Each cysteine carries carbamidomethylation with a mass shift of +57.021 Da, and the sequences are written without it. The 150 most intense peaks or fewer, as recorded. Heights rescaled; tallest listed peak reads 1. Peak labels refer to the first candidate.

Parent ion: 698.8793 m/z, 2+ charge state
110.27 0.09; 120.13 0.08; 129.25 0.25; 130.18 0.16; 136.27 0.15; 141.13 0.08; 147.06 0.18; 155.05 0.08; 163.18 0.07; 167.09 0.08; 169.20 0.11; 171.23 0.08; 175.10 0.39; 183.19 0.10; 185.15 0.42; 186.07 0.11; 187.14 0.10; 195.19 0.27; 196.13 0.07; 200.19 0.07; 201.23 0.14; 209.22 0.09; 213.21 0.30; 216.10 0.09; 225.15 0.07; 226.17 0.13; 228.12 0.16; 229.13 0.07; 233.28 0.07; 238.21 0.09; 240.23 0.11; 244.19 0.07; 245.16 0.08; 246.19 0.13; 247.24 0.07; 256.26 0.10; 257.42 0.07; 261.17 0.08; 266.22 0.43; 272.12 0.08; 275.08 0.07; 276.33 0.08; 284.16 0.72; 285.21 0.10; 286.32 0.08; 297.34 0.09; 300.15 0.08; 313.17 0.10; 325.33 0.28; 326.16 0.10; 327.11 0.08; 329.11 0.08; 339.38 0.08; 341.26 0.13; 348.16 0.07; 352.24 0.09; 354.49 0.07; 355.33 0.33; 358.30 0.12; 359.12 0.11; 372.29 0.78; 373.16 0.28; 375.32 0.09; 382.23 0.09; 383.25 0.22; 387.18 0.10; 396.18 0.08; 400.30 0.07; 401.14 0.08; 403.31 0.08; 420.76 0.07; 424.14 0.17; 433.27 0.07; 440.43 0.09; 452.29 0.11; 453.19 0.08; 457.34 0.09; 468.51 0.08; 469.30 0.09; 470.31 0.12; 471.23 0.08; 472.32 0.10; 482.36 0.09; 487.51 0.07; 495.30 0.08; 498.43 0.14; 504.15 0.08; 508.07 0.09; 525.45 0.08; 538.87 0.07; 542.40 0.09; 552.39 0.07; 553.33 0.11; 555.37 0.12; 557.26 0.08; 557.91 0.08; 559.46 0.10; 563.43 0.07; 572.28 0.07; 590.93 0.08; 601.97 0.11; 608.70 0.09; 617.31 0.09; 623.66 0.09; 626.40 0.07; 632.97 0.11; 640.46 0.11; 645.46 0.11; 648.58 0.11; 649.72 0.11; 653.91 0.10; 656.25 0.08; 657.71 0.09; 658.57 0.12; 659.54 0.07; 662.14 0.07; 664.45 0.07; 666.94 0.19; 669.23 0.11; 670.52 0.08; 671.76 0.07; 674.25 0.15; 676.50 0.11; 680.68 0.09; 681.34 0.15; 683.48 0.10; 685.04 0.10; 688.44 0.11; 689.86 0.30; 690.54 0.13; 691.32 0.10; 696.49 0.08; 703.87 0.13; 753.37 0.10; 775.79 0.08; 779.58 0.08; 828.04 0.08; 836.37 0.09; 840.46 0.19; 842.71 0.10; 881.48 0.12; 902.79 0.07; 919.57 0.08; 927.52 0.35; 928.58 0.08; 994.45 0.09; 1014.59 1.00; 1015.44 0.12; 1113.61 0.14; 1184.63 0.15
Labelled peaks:
- y1 +R, 175.10
- y2 +A, 246.19
- y4 +LL, 472.32
- y5 +S, 559.46
- y6 +H, 696.49
- y7 +G, 753.37
- y8 +S, 840.46
- y8^2, 420.76
- y9 +S, 927.52
- y10 +S, 1014.59
- y11 +V, 1113.61
- y12 +A, 1184.63
- b2 +(+26)-VS, 213.21
- b3 +A, 284.16
- b4 +V, 383.25
- b5 +S, 470.31
- b6 +S, 557.26
- y2-H2O, 228.12
- y3-H2O, 341.26
- b2-H2O, 195.19
- b3-H2O, 266.22
- b5-H2O, 452.29
- b7-H2O, 626.40
- a2, 185.15
- a3, 256.26
- a4, 355.33
- p-H2O^2, 689.86
- y9 13C, 928.58
- y10 13C, 1015.44
Top hit: (+26)-VSAVSSSGHSLLAR - 0.85
Mods: an acetaldehyde adduct on the N-terminus; Share of listed intensity explained: 35%; Bonds covered: 11 of 13; Neutral mass: 1395.744 Da; Residues the ladder does not order: V1-S2

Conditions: The biological source of the sample is Salmonella phage SPN3US. Sample conditions: material: cells; medium: M9CA medium with glucose. Protease used: trypsin. The instrument used was Orbitrap Fusion Lumos. Low-resolution MS/MS; allow 0.5 m/z on fragment masses.